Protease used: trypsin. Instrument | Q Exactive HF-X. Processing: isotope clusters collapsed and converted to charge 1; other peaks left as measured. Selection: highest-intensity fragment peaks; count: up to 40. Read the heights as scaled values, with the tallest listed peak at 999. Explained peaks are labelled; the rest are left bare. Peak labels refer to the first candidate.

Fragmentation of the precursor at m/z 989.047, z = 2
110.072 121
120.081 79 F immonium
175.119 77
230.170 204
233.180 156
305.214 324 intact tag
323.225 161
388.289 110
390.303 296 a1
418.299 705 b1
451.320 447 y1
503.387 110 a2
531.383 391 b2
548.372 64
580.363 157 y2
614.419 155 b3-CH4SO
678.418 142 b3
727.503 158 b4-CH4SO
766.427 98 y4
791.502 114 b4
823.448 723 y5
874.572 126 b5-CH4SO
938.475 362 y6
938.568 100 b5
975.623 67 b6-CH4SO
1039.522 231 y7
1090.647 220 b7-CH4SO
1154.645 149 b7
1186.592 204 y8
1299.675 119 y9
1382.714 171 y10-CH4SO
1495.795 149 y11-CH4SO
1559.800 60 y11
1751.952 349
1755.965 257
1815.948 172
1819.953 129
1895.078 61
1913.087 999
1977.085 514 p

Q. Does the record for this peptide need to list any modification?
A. Yes, the peptide is modified: a TMTpro tag on the N-terminus, oxidation on M3 and a TMTpro tag on K12.

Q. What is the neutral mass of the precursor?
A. The value is 1976.079 Da, the product of (m/z − 1.00728) and 2.

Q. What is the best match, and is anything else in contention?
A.
* (tmtpro)-IIM(ox)LFTDGGEEK(tmtpro) [confident, 99%]

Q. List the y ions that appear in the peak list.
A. y1, y2, y4, y5, y6, y7, y8, y9 and y11.

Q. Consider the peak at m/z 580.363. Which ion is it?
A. The ion observed at m/z 580.363 is y2. It represents the last 2 residues (EK), charge 1+.